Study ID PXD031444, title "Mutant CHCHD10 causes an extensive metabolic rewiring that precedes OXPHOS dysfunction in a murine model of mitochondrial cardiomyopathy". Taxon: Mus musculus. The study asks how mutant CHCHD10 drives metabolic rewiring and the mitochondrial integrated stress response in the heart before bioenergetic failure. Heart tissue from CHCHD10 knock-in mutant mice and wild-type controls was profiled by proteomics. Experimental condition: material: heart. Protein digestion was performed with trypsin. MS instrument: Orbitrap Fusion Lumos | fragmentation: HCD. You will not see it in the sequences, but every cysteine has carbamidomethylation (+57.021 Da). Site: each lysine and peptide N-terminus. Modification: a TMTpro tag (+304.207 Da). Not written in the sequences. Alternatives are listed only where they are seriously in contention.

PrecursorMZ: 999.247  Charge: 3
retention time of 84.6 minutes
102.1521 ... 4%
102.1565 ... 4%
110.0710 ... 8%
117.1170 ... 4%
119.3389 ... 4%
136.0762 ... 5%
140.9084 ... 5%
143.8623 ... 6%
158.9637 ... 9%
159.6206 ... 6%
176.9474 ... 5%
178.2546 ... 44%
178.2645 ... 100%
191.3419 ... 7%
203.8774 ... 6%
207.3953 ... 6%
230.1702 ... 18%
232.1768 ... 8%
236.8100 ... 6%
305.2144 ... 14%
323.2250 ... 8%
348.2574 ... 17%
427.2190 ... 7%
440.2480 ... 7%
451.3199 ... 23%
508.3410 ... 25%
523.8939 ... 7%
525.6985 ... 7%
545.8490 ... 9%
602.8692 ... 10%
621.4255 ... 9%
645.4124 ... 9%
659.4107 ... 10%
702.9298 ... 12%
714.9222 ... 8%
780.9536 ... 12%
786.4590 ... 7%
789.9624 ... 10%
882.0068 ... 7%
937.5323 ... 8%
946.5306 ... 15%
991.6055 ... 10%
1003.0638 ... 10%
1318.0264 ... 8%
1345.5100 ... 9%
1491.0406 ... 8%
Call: AKGPGAGGLSSSPSEILQELGK (99%)
Modified residues: only the fixed ones
Calculated mass: 2994.7171 Da
Cleavages seen: 11 of 21
From protein: Glutaminase kidney isoform, mitochondrial (Gls, D3Z7P3)
Measured neutral mass: 2994.719 Da
Residues whose order the peaks leave open: A1-A6, P13-S14, L17-E19
Marked peaks:
102.1521 ... 4% "?"
102.1565 ... 4% "?"
110.0710 ... 8% "?"
117.1170 ... 4% "?"
119.3389 ... 4% "?"
136.0762 ... 5% "?"
140.9084 ... 5% "?"
143.8623 ... 6% "?"
158.9637 ... 9% "?"
159.6206 ... 6% "?"
176.9474 ... 5% "?"
178.2546 ... 44% "?"
178.2645 ... 100% "?"
191.3419 ... 7% "?"
203.8774 ... 6% "?"
207.3953 ... 6% "?"
230.1702 ... 18% "?"
232.1768 ... 8% "?"
236.8100 ... 6% "?"
305.2144 ... 14% "tag ion"
323.2250 ... 8% "?"
348.2574 ... 17% "a_1"
427.2190 ... 7% "internal-PSEI"
440.2480 ... 7% "?"
451.3199 ... 23% "y_1"
508.3410 ... 25% "y_2"
523.8939 ... 7% "?"
525.6985 ... 7% "?"
545.8490 ... 9% "b_6²⁺"
602.8692 ... 10% "b_8²⁺"
621.4255 ... 9% "y_3"
645.4124 ... 9% "?"
659.4107 ... 10% "b_9²⁺"
702.9298 ... 12% "b_10²⁺"
714.9222 ... 8% "?"
780.9536 ... 12% "b_12-H2O²⁺"
786.4590 ... 7% "?"
789.9624 ... 10% "b_12²⁺"
882.0068 ... 7% "b_14²⁺"
937.5323 ... 8% "b_15-H2O²⁺"
946.5306 ... 15% "b_15²⁺"
991.6055 ... 10% "y_6"
1003.0638 ... 10% "b_16²⁺"
1318.0264 ... 8% "?"
1345.5100 ... 9% "?"
1491.0406 ... 8% "?"